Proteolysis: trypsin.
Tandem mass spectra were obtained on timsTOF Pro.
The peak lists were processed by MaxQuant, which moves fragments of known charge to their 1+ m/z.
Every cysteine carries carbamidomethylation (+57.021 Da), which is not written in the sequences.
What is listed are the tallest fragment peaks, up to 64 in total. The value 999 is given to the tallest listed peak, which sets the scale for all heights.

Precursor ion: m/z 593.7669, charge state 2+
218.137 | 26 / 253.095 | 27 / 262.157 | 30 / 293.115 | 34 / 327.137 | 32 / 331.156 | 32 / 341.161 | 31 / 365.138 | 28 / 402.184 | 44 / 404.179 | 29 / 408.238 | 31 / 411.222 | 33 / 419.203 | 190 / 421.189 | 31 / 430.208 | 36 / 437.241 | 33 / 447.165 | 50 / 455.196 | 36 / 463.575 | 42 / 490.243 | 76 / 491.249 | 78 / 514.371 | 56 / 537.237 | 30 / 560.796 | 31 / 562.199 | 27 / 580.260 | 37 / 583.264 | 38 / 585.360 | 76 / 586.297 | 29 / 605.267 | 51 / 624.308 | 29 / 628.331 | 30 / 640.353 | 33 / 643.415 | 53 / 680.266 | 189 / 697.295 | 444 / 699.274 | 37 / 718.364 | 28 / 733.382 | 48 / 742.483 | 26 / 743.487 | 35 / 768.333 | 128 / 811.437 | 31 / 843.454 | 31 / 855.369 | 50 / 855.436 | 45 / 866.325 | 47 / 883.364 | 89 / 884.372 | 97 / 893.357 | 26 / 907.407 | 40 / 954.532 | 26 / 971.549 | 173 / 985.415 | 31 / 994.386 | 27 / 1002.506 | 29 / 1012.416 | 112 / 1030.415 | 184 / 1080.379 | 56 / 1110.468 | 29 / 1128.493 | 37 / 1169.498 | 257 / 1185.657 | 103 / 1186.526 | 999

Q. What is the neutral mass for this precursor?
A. 1185.519 Da = 2 × (m/z − 1.00728).

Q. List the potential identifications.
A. RFDYDWER (0.99)

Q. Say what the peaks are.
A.
402.184	b3-NH3
419.203	b3
490.243	y3
605.267	y4
680.266	b5-NH3
697.295	b5
768.333	y5
866.325	y6-NH3
883.364	b6
884.372	b6 isotope
1012.416	b7
1030.415	y7
1186.526	parent

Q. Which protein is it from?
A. Ubiquitin carboxyl-terminal hydrolase 9X (Usp9x, P70398), residues 1799 to 1806; number of other genes with the same peptide: 1.

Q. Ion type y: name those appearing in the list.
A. y3, y4, y5 and y7.